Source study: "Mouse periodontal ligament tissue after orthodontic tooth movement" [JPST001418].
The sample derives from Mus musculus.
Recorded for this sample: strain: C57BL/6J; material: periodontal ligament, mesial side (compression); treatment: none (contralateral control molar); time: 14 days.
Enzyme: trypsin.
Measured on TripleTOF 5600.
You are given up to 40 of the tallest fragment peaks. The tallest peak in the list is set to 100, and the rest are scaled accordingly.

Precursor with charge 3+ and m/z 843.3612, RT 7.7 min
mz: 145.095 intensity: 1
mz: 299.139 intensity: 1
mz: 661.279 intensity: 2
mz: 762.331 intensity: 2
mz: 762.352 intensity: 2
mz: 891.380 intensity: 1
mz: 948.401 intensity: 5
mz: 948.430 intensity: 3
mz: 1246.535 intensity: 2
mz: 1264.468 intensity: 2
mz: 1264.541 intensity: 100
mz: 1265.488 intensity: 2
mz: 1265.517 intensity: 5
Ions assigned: b_11 1264.54; b_12(2+) 661.28; b_11-H2O 1246.54
Shortlist: {"(pyro)-QDQSSHQGQREGQDQNSHWHR": "60%"}
Observed mass: 2527.062 Da